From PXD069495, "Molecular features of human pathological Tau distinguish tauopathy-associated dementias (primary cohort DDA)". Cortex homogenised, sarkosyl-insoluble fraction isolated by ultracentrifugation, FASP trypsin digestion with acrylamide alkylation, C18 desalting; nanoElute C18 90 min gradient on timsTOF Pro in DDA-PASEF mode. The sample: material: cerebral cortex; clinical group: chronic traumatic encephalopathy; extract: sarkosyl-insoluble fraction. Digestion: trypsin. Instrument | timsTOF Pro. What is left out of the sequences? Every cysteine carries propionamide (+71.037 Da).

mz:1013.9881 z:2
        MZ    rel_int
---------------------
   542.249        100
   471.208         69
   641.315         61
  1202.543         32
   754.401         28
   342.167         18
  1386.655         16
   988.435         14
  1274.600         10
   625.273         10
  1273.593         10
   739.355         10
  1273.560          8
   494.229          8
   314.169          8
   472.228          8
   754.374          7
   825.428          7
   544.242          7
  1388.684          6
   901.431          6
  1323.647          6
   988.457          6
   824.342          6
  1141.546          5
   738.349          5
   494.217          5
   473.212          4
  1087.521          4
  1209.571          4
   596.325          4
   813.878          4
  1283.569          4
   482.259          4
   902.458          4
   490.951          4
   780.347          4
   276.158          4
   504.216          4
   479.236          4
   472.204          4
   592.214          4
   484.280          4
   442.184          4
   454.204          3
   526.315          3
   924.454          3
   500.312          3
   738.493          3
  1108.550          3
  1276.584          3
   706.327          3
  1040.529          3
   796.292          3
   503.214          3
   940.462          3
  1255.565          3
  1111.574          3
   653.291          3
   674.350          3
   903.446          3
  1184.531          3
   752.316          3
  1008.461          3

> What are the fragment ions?
276.158 is y(2); 314.169 is a(3); 342.167 is b(3); 471.208 is b(4); 479.236 is int YLMA; 494.229 is y(4); 542.249 is b(5); 625.273 is y(5); 641.315 is b(6); 738.349 is y(6); 754.401 is b(7); 825.428 is b(8); 901.431 is y(7); 924.454 is y(8)-CH4SO; 940.462 is b(9); 988.457 is y(8); 1087.521 is y(9); 1108.550 is b(11)-H2O; 1184.531 is y(10)-H2O; 1202.543 is y(10); 1255.565 is y(11)-H2O; 1273.593 is y(11); 1274.600 is y(11) iso1; 1386.655 is y(12)

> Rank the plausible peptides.
[Acetyl]-ADLEAVLADVSYLMAM[Oxidation]EK, very likely; alternatively [Acetyl]-ADLEAVLADVSYLM[Oxidation]AMEK, long shot
The site of the modification is ambiguous.

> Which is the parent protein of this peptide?
Beta-adrenergic receptor kinase 1 (GRK2, P25098), residues 2 to 19 (other genes whose proteins hold it: 1).

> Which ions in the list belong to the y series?
y2, y4, y5, y6, y7, y8, y9, y10, y11 and y12.

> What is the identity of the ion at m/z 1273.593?
The signal at m/z 1273.593 is annotated y(11): the last 11 residues (ADVSYLMAMEK), charge 1+.

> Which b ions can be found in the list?
b3, b4, b5, b6, b7, b8 and b9.